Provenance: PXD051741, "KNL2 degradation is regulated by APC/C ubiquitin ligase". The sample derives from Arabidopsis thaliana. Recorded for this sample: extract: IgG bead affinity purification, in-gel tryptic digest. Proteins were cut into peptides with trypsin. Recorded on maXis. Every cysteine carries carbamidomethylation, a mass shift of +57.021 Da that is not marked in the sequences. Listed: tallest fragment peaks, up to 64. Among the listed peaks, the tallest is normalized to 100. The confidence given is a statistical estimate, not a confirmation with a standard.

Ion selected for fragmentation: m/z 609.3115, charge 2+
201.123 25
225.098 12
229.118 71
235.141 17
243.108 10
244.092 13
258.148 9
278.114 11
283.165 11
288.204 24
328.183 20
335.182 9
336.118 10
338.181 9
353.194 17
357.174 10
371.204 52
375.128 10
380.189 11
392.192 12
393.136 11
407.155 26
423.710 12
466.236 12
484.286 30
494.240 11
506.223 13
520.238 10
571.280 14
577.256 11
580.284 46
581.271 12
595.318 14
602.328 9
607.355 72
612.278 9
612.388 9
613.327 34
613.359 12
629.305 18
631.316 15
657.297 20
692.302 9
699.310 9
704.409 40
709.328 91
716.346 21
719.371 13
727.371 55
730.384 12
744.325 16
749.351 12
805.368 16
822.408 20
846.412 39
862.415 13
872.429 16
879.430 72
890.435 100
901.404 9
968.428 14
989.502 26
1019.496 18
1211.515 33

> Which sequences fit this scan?
DLVYNELHSK
Est. probability: 99%

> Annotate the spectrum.
890.435: y7 | 229.118: b2 | 727.371: y6 | 371.204: y3 | 613.327: y5 | 484.286: y4 | 407.155: internal YNE | 989.502: y8 | 201.123: a2 | 328.183: b3 | 353.194: y3-H2O | 872.429: y7-H2O | 595.318: y5-H2O | 380.189: internal ELH | 520.238: internal YNEL | 357.174: internal NEL | 338.181: internal LHS
Likely also present: DGYGIEYQNR (2+, m/z 607.77): 336.118: b3 | 393.136: b4 | 506.223: b5 | 580.284: y4 | 709.328: y5 | 822.408: y6 | 879.430: y7